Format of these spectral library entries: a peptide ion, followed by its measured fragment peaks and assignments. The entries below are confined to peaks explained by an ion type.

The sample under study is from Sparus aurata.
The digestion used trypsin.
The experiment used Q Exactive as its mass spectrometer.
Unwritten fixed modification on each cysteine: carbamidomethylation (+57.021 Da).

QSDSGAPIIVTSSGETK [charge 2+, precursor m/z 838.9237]
129.102 20 y_1-H2O
147.112 16 y_1
183.148 17 int. PI-CO
188.102 11 a_2
198.086 7 b_2-H2O
199.070 10 b_2-NH3
211.143 23 int. PI
216.097 19 b_2
248.159 16 y_2
313.112 12 b_3-H2O
314.097 10 b_3-NH3
324.227 12 int. PII
331.122 9 b_3
400.144 9 b_4-H2O
418.154 6 b_4
434.222 7 y_4
458.148 18 b_5-NH3
521.253 14 y_5
528.202 19 b_6-H2O
529.189 12 b_6-NH3
546.214 11 b_6
566.314 7 y_11++
608.286 16 y_6
709.330 39 y_7
738.341 6 b_8-H2O
808.399 37 y_8
829.911 23 parent-H2O++
830.411 27 parent-H2O++ 13C
921.480 25 y_9
1034.569 6 y_10
1035.574 6 y_10 13C
1131.619 100 y_11
1202.660 8 y_12
1259.674 11 y_13
1346.710 11 y_14
Chance of being right: 0.99

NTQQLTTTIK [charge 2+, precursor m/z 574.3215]
84.045 24 imm Q-NH3
84.081 18 imm K-NH3
86.097 100 imm L/I
87.056 11 a_1
101.071 33 imm Q
129.102 31 y_1-H2O
130.086 17 y_1-NH3
147.112 35 y_1
188.102 25 a_2
198.087 9 b_2-H2O
199.071 9 b_2-NH3
212.102 6 int. TQ-H2O
216.097 18 b_2
230.113 7 int. TQ
242.149 12 int. QL
257.124 5 int. QQ
260.196 12 y_2
326.145 6 b_3-H2O
344.156 4 b_3
361.243 15 y_3
457.767 9 y_8-H2O++
462.291 13 y_4
508.779 8 y_9-NH3++
563.338 24 y_5
676.422 21 y_6
787.454 9 y_7-NH3
804.480 21 y_7
915.512 10 y_8-NH3
932.538 12 y_8
Chance of being right: 0.99

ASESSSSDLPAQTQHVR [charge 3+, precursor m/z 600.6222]
131.081 14 a_2
141.065 13 b_2-H2O
141.101 3 int. PA-CO
147.076 4 int. SS-CO
157.060 6 int. SS-H2O
159.076 16 b_2
169.096 4 int. PA
175.070 7 int. SS
175.118 9 y_1
189.086 10 int. SE-CO
199.070 13 int. SE-H2O
217.081 12 int. SE
270.107 13 b_3-H2O
272.086 7 int. SSD-H2O
274.186 6 y_2
286.102 6 int. SES-H2O
288.118 3 b_3
290.097 13 int. SSD
297.154 6 int. PAQ
304.112 4 int. SES
377.128 7 int. SSSD
411.244 9 y_3
420.225 3 y_7++
460.239 4 y_8-NH3++
468.752 46 y_8++
525.294 11 y_9++
539.302 7 y_4
626.321 4 y_11++
640.349 16 y_5
669.839 4 y_12++
713.354 3 y_13++
756.869 6 y_14++
768.407 13 y_6
839.444 16 y_7
919.472 6 y_8-NH3
936.496 100 y_8
1049.580 7 y_9
1164.606 4 y_10
1251.637 3 y_11
Chance of being right: 0.99

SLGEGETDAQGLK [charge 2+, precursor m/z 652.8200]
101.071 16 imm Q
102.055 14 imm E
129.102 34 y_1-H2O
130.086 16 y_1-NH3
147.112 28 y_1
173.128 100 a_2
201.122 37 b_2
258.143 20 b_3
317.217 11 y_3
516.311 10 y_5
732.386 18 y_7
918.447 30 y_9
1104.509 35 y_11
Chance of being right: 0.99